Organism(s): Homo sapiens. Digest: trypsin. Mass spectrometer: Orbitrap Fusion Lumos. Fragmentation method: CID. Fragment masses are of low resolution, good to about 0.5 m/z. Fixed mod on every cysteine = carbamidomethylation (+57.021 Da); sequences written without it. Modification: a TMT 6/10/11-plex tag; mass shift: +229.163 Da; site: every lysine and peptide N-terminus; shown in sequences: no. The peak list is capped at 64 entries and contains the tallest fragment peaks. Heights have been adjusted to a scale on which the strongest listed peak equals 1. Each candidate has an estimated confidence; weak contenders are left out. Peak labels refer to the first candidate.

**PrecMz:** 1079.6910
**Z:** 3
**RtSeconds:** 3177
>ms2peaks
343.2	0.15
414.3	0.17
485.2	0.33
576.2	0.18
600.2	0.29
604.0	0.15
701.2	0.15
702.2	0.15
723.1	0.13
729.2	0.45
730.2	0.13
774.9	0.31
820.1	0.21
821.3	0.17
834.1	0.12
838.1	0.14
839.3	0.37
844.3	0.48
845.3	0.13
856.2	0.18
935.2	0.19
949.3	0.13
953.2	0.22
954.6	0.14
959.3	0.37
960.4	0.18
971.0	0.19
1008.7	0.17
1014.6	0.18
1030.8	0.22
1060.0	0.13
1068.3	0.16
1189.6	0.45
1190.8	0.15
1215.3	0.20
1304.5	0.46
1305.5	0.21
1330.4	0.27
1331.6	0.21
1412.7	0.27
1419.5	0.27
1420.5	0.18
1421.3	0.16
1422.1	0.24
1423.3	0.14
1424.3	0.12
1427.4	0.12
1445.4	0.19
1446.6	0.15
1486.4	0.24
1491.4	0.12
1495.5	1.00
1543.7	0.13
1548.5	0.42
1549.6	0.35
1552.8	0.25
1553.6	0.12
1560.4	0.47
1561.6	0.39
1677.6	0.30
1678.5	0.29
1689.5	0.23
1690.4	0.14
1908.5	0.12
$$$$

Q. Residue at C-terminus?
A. D, aspartate.

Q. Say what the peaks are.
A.
343.2,b(1)+
414.3,b(2)+
485.2,b(3)+
600.2,b(4)+
723.1,y(6)-H2O+
729.2,b(5)+
730.2,b(5)+ isotope
774.9,b(12)++
838.1,y(7)-H2O+
839.3,b(13)++
844.3,b(6)+
845.3,b(6)+ isotope
856.2,y(7)+
953.2,y(8)-H2O+
954.6,b(15)++
959.3,b(7)+
960.4,b(7)+ isotope
971.0,y(8)+
1068.3,y(9)-H2O+
1189.6,b(9)+
1215.3,y(10)+
1304.5,b(10)+
1305.5,b(10)+ isotope
1330.4,y(11)+
1331.6,y(11)+ isotope
1419.5,b(11)+
1420.5,b(11)+ isotope
1427.4,y(12)-H2O+
1445.4,y(12)+
1446.6,y(12)+ isotope
1543.7,b(25)-H2O++
1548.5,b(12)+
1549.6,b(12)+ isotope
1552.8,b(25)++
1560.4,y(13)+
1561.6,y(13)+ isotope
1677.6,b(13)+
1678.5,b(13)+ isotope
1689.5,y(14)+
1690.4,y(14)+ isotope

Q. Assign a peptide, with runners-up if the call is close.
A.
#1 LAADEDDDDDDEEDDDEDDDDDDFDD	very high

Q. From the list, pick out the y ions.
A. y7, y8, y10, y11, y12, y13 and y14.

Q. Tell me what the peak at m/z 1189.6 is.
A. That's b(9)+ at m/z 1189.6, in other words the first 9 residues (LAADEDDDD), charge 1+.

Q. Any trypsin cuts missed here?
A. No site was missed.